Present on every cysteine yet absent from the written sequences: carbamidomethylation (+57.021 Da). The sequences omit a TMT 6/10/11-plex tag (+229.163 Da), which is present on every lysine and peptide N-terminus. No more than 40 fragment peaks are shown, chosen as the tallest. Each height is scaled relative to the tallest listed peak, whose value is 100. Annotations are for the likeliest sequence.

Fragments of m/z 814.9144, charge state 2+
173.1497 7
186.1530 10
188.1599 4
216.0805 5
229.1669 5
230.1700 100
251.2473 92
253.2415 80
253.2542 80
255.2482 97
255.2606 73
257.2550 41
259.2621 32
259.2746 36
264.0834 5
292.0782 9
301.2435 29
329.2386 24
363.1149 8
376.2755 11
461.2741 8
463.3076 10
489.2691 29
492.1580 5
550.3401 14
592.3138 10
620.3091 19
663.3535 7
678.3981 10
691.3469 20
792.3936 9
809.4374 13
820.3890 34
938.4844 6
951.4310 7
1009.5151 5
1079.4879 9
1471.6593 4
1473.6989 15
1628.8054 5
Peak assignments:
m/z 376.2755: y1 +K
m/z 463.3076: y2 +S
m/z 550.3401: y3 +S
m/z 678.3981: y4 +Q
m/z 809.4374: y5 +M
m/z 938.4844: y6 +E
m/z 1009.5151: y7 +A
m/z 329.2386: b1 +V
m/z 489.2691: b2 +C
m/z 620.3091: b3 +M
m/z 691.3469: b4 +A
m/z 820.3890: b5 +E
m/z 951.4310: b6 +M
m/z 1079.4879: b7 +Q
m/z 301.2435: a1
m/z 461.2741: a2
m/z 592.3138: a3
m/z 663.3535: a4
m/z 792.3936: a5
m/z 363.1149: internal CMA
m/z 492.1580: internal CMAE
m/z 230.1700: cleaved tag
Hits:
* VCMAEMQSSK (0.99)
Modified residues: only the fixed ones | Chemical formula: C61[13C]8H119N15[15N]2O21S3 | Calculated monoisotopic mass: 1627.8138 Da | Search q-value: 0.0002 | Protein's organism: Mytilus galloprovincialis | Observed mass: 1627.814 Da | Order taken from the database: none

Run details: The material is from Mytilus galloprovincialis. Experimental condition: material: oocytes; multiplexed conditions: seawater control, DMSO 1.5 M, ethylene glycol 1.5 M, each cryoprotectant with flash freezing or monitored slow freezing; fraction: 5. Protease: trypsin. The instrument in this experiment was LTQ Orbitrap Elite.